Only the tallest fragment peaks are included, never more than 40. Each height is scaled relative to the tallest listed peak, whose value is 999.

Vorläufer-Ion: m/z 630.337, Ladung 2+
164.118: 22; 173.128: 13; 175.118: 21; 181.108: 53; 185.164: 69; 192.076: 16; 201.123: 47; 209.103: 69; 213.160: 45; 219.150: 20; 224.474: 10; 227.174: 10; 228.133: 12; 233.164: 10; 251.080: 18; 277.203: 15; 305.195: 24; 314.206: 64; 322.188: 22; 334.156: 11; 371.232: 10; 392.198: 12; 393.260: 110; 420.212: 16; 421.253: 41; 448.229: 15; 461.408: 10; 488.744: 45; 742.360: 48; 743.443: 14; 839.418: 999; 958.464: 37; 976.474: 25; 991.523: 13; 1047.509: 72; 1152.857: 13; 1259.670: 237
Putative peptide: VLAHPFFWSR
Posterior probability: 0.99
Competing matches: none found
Elemental formula: C63H86N16O12
Intensity explained: 85%
Protein: Serine/threonine-protein kinase/endoribonuclease IRE2 (ERN2, Q76MJ5)
Species: Homo sapiens
Specificity: one end was not made by the enzyme
Order taken from the database: V1-L2, W8-S9
Peak labels:
164.118: 22 [none]; 173.128: 13 [none]; 175.118: 21 [y1]; 181.108: 53 [internal AH-CO]; 185.164: 69 [a2]; 192.076: 16 [none]; 201.123: 47 [none]; 209.103: 69 [internal AH]; 213.160: 45 [b2]; 219.150: 20 [none]; 224.474: 10 [none]; 227.174: 10 [none]; 228.133: 12 [none]; 233.164: 10 [none]; 251.080: 18 [none]; 277.203: 15 [none]; 305.195: 24 [none]; 314.206: 64 [none]; 322.188: 22 [internal LAH]; 334.156: 11 [internal FW]; 371.232: 10 [none]; 392.198: 12 [internal PFF]; 393.260: 110 [a4]; 420.212: 16 [y6^2+]; 421.253: 41 [b4]; 448.229: 15 [y3]; 461.408: 10 [none]; 488.744: 45 [y7^2+]; 742.360: 48 [y5]; 743.443: 14 [none]; 839.418: 999 [y6]; 958.464: 37 [y7-H2O]; 976.474: 25 [y7]; 991.523: 13 [none]; 1047.509: 72 [y8]; 1152.857: 13 [none]; 1259.670: 237 [prec]

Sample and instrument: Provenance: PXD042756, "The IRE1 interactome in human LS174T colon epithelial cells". organism=Homo sapiens. The sample: strain: LS174T; material: colon epithelial cell line. Proteolysis: trypsin. The mass spectrometer was Q Exactive. Processing: isotope clusters collapsed and converted to charge 1; other peaks left as measured.